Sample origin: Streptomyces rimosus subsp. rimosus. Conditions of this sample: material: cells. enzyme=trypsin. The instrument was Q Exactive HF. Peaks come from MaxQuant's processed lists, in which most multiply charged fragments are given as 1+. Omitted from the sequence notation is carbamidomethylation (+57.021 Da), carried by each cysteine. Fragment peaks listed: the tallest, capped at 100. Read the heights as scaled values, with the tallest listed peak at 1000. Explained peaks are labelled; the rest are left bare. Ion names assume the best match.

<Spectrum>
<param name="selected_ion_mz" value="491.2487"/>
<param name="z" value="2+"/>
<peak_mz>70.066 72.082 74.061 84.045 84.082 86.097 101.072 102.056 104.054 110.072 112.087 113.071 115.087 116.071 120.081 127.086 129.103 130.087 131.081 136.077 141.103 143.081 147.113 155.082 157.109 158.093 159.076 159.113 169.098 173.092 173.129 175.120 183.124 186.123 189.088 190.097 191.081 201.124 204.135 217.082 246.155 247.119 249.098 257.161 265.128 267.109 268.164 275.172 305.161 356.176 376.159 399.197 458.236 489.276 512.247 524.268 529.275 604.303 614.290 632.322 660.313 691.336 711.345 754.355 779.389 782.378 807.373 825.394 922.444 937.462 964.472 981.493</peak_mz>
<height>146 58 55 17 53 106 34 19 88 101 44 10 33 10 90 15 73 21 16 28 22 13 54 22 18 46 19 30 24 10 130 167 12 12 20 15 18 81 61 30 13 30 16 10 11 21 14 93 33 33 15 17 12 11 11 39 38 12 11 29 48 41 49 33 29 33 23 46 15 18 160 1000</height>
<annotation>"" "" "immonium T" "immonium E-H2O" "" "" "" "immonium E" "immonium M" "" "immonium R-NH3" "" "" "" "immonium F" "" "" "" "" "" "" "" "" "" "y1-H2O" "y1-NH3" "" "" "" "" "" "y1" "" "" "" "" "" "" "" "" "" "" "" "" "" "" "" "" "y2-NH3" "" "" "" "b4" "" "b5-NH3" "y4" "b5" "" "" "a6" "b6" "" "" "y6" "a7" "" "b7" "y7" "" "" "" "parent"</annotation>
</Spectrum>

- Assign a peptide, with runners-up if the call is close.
  RATEAMFR
Confidence: firm
Also possible: none in contention

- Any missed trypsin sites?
  Missed sites: 1, after R1.